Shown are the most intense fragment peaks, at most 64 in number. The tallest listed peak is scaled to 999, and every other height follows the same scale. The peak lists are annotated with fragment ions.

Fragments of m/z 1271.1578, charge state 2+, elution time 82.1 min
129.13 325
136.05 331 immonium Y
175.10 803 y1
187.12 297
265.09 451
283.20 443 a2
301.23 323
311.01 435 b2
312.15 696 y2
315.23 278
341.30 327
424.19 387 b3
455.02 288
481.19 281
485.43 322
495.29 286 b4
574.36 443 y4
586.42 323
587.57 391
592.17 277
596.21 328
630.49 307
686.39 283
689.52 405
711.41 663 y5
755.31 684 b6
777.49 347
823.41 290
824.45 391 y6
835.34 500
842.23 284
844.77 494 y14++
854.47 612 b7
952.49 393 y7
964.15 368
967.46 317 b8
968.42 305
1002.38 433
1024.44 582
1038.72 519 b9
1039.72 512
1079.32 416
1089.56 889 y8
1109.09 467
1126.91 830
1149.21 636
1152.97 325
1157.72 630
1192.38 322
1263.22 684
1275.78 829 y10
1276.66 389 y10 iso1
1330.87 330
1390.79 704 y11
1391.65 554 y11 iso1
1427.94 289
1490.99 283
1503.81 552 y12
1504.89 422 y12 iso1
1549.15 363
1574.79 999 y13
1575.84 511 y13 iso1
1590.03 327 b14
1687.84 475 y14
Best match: FYLAEMVIAIDSVHQLHYVHR (firm, 99%)
Modified residues: none
Calculated monoisotopic mass: 2540.2998 Da
Error: +0.5 ppm
Share of listed intensity explained: 50%
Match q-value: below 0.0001
Protein: Serine/threonine-protein kinase MRCK alpha (CDC42BPA, Q5VT25)
Residues: 180-200
Taxon: Homo sapiens
Precursor neutral mass: 2540.301 Da
Order taken from the database: F1-Y2, E5-M6, S12-V13, Y18-V19

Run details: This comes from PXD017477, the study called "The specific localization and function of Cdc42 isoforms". The sample material stems from Homo sapiens. Sample conditions: strain: HEK; material: cell lysate; extract: GFP-Trap immunoprecipitation, on-bead trypsin/LysC digest; time: 2 days after transfection. Digestion was done with trypsin. Instrument: Orbitrap Fusion; fragmentation: HCD. The fragment scans are low resolution (about ±0.5 m/z).